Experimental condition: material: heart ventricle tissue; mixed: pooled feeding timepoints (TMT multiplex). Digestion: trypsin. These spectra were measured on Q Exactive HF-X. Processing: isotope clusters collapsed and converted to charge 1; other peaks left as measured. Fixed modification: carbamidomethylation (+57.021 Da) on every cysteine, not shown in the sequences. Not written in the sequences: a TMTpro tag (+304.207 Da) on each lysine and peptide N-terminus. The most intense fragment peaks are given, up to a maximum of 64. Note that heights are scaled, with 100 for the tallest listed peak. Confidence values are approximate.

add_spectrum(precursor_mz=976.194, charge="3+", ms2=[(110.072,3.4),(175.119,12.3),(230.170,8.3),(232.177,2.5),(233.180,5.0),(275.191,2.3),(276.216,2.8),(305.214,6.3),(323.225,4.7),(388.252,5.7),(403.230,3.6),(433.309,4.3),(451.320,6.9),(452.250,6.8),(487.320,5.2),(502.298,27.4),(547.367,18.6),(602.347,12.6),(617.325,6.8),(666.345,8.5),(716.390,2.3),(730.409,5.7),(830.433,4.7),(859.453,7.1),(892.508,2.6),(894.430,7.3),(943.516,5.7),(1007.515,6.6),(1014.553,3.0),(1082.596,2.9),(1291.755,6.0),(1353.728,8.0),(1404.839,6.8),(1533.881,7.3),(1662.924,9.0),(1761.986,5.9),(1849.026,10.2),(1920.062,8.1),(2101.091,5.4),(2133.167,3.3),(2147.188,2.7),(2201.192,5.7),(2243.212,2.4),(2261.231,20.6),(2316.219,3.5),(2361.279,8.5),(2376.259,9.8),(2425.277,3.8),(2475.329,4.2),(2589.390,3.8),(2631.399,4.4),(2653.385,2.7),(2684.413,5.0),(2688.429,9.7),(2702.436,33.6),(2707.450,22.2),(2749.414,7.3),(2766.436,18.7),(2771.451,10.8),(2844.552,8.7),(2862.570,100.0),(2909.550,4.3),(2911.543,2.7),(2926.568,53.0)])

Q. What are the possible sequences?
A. M[Oxidation]VN[Deamidated]NNLASVEELKEIDVEVR (95%)

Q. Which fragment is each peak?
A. {"175.12": "y1", "305.21": "intact tag", "403.23": "y3", "452.25": "b1", "487.32": "b2-CH4SO", "502.30": "y4", "602.35": "b3-CH4SO", "617.33": "y5", "666.35": "b3", "716.39": "b4-CH4SO", "730.41": "y6", "830.43": "b5-CH4SO", "859.45": "y7", "894.43": "b5", "943.52": "b6-CH4SO", "1007.52": "b6", "1014.55": "b7-CH4SO", "1291.76": "y8", "1404.84": "y9", "1533.88": "y10", "1662.92": "y11", "1761.99": "y12", "1849.03": "y13", "1920.06": "y14", "2133.17": "b14-CH4SO", "2147.19": "y16", "2243.21": "y17-H2O", "2261.23": "y17", "2361.28": "b16-CH4SO", "2376.26": "y18", "2425.28": "b16", "2475.33": "y19", "2589.39": "b18-CH4SO", "2653.39": "b18", "2688.43": "b19-CH4SO", "2926.57": "precursor"}

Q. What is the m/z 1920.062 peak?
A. What appears at m/z 1920.062 is y14, namely the last 14 residues (ASVEELKEIDVEVR), charge 1+.